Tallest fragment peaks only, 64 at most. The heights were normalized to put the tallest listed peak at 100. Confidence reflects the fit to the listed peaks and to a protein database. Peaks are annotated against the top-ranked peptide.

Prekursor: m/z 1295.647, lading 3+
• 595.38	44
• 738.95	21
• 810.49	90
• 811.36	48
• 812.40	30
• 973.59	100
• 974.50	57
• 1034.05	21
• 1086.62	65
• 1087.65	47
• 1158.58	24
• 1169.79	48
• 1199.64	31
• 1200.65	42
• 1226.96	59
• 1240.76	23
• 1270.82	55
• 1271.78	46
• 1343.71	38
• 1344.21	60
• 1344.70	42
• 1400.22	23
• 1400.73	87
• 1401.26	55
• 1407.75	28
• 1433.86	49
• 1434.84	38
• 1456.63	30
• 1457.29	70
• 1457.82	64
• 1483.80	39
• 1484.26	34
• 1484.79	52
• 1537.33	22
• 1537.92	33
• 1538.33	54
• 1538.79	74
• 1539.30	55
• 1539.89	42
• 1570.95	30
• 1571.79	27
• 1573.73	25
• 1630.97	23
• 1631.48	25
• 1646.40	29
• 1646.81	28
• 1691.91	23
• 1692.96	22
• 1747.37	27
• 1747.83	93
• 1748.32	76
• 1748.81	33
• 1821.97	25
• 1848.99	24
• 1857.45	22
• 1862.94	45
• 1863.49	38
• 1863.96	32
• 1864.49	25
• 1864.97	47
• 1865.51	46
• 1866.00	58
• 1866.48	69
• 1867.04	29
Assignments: 595.38 is y3; 810.49 is y5; 811.36 is y5+i; 973.59 is y6; 974.50 is y6+i; 1086.62 is y7; 1087.65 is y7+i; 1199.64 is y8; 1226.96 is b19²⁺; 1270.82 is y9; 1271.78 is y9+i; 1343.71 is b21²⁺; 1400.22 is b22²⁺; 1433.86 is y10; 1434.84 is y10+i; 1456.63 is b23²⁺; 1537.33 is y25²⁺; 1538.33 is b24²⁺; 1570.95 is y11; 1571.79 is y11+i; 1691.91 is b13; 1692.96 is b13+i; 1747.83 is y28²⁺; 1848.99 is y13
Peptide matches:
#1 [TMTpro]-SPHWGSTYSVSVVETDYDHYALLYSQGSK[TMTpro] (prob. 0.90)
Share of listed intensity explained: 40% | Bonds covered: 12 of 28 | Taxon: Macaca mulatta | Measured neutral mass: 3883.919 Da

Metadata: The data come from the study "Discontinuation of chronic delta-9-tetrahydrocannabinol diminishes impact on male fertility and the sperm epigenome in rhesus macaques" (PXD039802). This sample is of Macaca mulatta origin. Proteins were proteolysed with trypsin. Note that the instrument was Orbitrap Fusion. Fragment m/z values are accurate only to about 0.5.